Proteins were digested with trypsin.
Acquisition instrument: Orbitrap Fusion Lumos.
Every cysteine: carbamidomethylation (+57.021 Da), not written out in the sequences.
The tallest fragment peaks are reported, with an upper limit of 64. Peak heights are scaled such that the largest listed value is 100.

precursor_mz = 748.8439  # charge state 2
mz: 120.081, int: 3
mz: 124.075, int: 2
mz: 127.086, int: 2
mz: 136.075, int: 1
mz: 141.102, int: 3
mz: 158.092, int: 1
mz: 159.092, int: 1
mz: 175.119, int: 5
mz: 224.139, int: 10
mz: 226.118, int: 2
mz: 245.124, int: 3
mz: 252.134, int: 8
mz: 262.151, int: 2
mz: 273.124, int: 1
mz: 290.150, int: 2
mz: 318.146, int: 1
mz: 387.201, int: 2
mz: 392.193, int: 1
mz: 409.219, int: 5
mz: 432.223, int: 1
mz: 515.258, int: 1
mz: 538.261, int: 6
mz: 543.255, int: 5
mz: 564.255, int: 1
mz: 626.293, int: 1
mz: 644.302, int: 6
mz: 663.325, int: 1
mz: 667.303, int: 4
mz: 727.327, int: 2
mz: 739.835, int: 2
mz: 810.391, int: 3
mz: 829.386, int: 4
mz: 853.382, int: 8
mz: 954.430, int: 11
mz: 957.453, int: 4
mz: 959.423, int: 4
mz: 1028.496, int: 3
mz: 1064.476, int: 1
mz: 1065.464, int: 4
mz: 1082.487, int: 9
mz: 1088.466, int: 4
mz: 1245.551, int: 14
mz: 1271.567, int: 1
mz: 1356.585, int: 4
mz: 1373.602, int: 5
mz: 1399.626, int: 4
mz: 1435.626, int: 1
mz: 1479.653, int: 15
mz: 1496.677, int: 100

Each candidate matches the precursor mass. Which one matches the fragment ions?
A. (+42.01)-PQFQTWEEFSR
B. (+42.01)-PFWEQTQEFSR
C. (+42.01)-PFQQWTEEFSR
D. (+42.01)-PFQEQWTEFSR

A, namely (+42.01)-PQFQTWEEFSR. Counting the matched b and y ions gives 12 for A, 6 for B, 10 for C and 7 for D.

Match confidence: 0.99
Ion assignments: 120.081 [imm F], 158.092 [y1-NH3], 159.092 [imm W], 175.119 [y1], 245.124 [y2-NH3], 262.151 [y2], 387.201 [a3], 392.193 [y3-NH3], 409.219 [y3], 515.258 [a4], 538.261 [y4], 543.255 [b4], 626.293 [b5-H2O], 644.302 [b5], 667.303 [y5], 739.835 [precursor-H2O(2+)], 853.382 [y6], 954.430 [y7], 959.423 [b7], 1064.476 [y8-H2O], 1065.464 [y8-NH3], 1082.487 [y8], 1088.466 [b8], 1496.677 [precursor]